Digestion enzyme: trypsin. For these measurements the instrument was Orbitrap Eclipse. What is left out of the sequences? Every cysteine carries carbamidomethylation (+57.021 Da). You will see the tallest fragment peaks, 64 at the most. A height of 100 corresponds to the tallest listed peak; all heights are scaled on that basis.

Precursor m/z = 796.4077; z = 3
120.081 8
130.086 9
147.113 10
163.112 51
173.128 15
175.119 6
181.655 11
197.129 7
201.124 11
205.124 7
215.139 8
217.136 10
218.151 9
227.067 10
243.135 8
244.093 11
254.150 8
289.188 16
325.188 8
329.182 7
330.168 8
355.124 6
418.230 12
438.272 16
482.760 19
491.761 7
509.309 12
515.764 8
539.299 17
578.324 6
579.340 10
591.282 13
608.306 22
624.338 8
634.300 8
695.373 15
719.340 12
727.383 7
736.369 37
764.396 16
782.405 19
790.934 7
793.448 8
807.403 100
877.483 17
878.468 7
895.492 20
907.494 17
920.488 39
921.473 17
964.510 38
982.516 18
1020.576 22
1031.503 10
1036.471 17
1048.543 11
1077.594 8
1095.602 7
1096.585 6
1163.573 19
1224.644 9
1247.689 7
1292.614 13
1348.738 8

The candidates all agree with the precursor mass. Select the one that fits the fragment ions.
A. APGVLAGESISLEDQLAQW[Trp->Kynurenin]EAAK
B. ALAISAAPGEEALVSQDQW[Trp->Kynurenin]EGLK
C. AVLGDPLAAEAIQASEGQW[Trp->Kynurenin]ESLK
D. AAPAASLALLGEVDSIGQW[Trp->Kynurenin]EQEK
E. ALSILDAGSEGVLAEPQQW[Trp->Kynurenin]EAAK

Candidate A, APGVLAGESISLEDQLAQW[Trp->Kynurenin]EAAK. The matched b and y ions number 20 for A, 2 for B, 1 for C, 1 for D and 6 for E.

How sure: 0.90
What each peak is: 130.086 y1-NH3, 147.113 y1, 201.124 y2-NH3, 215.139 internal LE-CO, 218.151 y2, 243.135 internal LE, 244.093 internal DQ, 254.150 internal PGV, 289.188 y3, 325.188 b4, 330.168 internal ESI, 418.230 y4, 438.272 b5, 509.309 b6, 591.282 y5-NH3, 608.306 y5, 695.373 b8, 719.340 y6-NH3, 736.369 y6, 764.396 b9-H2O, 782.405 b9, 807.403 y7, 877.483 b10-H2O, 895.492 b10, 920.488 y8, 964.510 b11-H2O, 982.516 b11, 1048.543 y9, 1077.594 b12-H2O, 1095.602 b12, 1163.573 y10, 1224.644 b13, 1292.614 y11